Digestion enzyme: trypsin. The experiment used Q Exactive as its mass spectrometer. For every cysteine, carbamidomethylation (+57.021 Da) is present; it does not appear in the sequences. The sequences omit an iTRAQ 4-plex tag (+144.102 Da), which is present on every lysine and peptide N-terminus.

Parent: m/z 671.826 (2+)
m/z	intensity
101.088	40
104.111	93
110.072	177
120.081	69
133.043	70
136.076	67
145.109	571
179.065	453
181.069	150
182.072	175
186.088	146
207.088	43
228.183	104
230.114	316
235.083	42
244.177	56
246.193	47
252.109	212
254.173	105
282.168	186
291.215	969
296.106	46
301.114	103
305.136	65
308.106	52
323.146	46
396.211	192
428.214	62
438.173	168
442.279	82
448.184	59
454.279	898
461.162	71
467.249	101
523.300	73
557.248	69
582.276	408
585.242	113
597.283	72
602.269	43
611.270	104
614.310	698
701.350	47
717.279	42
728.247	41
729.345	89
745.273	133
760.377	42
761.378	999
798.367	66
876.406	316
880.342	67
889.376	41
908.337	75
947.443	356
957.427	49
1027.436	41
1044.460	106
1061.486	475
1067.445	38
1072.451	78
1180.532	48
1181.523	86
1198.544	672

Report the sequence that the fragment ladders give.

Precursor m/z = 671.826, charge = 2+, neutral mass = 1341.637 Da.

y-ion series, C-terminus onward, starting at 19.018 (water plus a proton):
y1 291.215: +272.197 = K(+144.10)
y2 454.279: +163.064 = Y
y3 614.310: +160.031 = C(+57.02)
y4 761.378: +147.068 = F
y5 876.406: +115.028 = D
y6 947.443: +71.037 = A
y7 1061.486: +114.043 = N
From the final y ion to the whole peptide (MH+): 281.16 = H with the terminal +144.10

b-ion series, N-terminus onward, starting at 1.007 (a proton):
b1 282.168: +281.161 = H with the terminal +144.10
b2 396.211: +114.043 = N
b3 467.249: +71.038 = A
b4 582.276: +115.027 = D
b5 729.345: +147.069 = F
b6 889.376: +160.031 = C(+57.02)
The last b ion falls 435.26 short of MH+ minus water, which corresponds to a gap that could be K(+144.10) + Y

Match = HNADFCYK, mass (calc.) = 1341.638 Da.

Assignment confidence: 99%
Matched peaks: 110.072 (Imm-H); 120.081 (Imm-F); 133.043 (Imm-C(cam)); 136.076 (Imm-Y); 145.109 (intact tag); 186.088 (int NA); 254.173 (a1); 282.168 (b1); 291.215 (y1); 301.114 (int NAD); 308.106 (int FC); 396.211 (b2); 448.184 (int NADF); 454.279 (y2); 467.249 (b3); 582.276 (b4); 597.283 (y3-NH3); 614.310 (y3); 701.350 (a5); 729.345 (b5); 761.378 (y4); 876.406 (y5); 889.376 (b6); 947.443 (y6); 1044.460 (y7-NH3); 1061.486 (y7)